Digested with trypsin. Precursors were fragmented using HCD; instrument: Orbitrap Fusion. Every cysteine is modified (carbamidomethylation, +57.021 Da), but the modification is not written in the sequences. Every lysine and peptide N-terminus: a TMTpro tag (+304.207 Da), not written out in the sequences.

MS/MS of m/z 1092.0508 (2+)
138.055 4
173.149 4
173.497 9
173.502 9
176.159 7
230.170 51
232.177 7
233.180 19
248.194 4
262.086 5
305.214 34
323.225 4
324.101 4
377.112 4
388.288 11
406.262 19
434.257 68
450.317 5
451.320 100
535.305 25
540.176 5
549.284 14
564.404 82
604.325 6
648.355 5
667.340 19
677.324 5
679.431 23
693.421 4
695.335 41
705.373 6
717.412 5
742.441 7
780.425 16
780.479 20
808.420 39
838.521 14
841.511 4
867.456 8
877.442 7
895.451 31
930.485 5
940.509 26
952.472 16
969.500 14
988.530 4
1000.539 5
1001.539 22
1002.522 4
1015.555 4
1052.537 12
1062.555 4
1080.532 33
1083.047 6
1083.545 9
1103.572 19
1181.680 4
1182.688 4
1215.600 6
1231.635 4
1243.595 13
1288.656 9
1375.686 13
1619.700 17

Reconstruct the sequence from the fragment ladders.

Charge 2+ and m/z 1092.0508 put the neutral mass of the precursor at 2182.087 Da.

We read the y series from the C-terminus, starting from water plus a proton (19.018):
y1 451.320: +432.302 = K(+304.21)
y2 564.404: +113.084 = L/I
y3 679.431: +115.027 = D
y4 780.479: +101.048 = T
y5 940.509: +160.030 = C(+57.02)
y6 1103.572: +163.063 = Y
y7 1231.635: +128.063 = Q
y8 1288.656: +57.021 = G
y9 1375.686: +87.030 = S
Taking the last y ion from MH+ leaves 807.41 = an unread stretch

b ions in order from the N-terminus, measured from a proton (1.007):
b1 434.257: +433.250 = E with the terminal +304.21
b2 535.305: +101.048 = T
b3 695.335: +160.030 = C(+57.02)
b4 808.420: +113.085 = L/I
b5 895.451: +87.031 = S
b6 952.472: +57.021 = G
b7 1080.532: +128.060 = Q
b8 1243.595: +163.063 = Y
b? 1619.700: +376.105 = an unread stretch
Gap from the last b ion to MH+ - H2O: 545.38 = maybe K(+304.21) + L/I; order not shown

ETCLSGQYCTDIK, calculated mass 2182.090 Da, is the peptide that was matched. The steps do not tell L from I, so the letters chosen there are not shown by the ladders.

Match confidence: 0.99
Assignments: [(262.086, "int. TC"), (305.214, "cleaved tag"), (324.101, "int. YC"), (377.112, "int. CTD"), (406.262, "a(1)"), (434.257, "b(1)"), (451.320, "y(1)"), (535.305, "b(2)"), (540.176, "int. YCTD"), (564.404, "y(2)"), (667.340, "a(3)"), (677.324, "b(3)-18"), (679.431, "y(3)"), (695.335, "b(3)"), (780.425, "a(4)"), (780.479, "y(4)"), (808.420, "b(4)"), (867.456, "a(5)"), (877.442, "b(5)-18"), (895.451, "b(5)"), (940.509, "y(5)"), (952.472, "b(6)"), (1052.537, "a(7)"), (1080.532, "b(7)"), (1083.047, "prec-18(2+)"), (1083.545, "prec-17(2+)"), (1103.572, "y(6)"), (1215.600, "a(8)"), (1231.635, "y(7)"), (1243.595, "b(8)"), (1288.656, "y(8)"), (1375.686, "y(9)"), (1619.700, "b(11)")]